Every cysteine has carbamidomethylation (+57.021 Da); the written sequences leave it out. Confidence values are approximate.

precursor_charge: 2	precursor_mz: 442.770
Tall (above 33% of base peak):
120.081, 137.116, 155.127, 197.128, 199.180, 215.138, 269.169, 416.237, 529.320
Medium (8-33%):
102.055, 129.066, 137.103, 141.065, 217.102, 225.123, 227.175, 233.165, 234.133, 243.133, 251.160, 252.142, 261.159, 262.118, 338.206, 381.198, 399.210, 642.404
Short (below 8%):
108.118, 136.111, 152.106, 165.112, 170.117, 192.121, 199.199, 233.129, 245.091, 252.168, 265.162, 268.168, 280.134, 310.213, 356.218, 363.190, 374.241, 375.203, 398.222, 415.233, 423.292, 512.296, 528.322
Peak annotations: {"y1 +K[Label:13C(6)15N(2)]": 155.127, "y2 +N": 269.169, "y3 +F": 416.237, "y4 +I": 529.320, "y4^2": 265.162, "y5 +L": 642.404, "b2 +EL": 243.133, "b3 +L": 356.218, "y1-18": 137.116, "y2-18": 251.160, "y2-17": 252.142, "y3-17": 399.210, "y4-17": 512.296, "b2-18": 225.123, "b3-18": 338.206, "a1": 102.055, "a2": 215.138, "int(LL-28)": 199.180, "int(LL)": 227.175, "int(IF-28)": 233.165, "int(IF)": 261.159, "int(FN)": 262.118, "int(LIF)": 374.241, "int(IFN)": 375.203, "imm(F)": 120.081}
Candidates, best first:
1. ELLIFNK[Label:13C(6)15N(2)] (99%)
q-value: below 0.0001
Protein match: Poly [ADP-ribose] polymerase 1 (PARP1, P09874)
Neutral mass: 883.525 Da
Residues whose order the peaks leave open: E1-L2

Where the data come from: Organism of origin: Homo sapiens. Sample conditions: strain: HEK293T; material: nuclear extract pull-down; extract: mononucleosome pull-down, in-gel digest; bait: H2AK119ub1 mononucleosome and unmodified H2A mononucleosome mixed. Protein digestion was performed with trypsin. Recorded with HCD fragmentation (instrument: Q Exactive).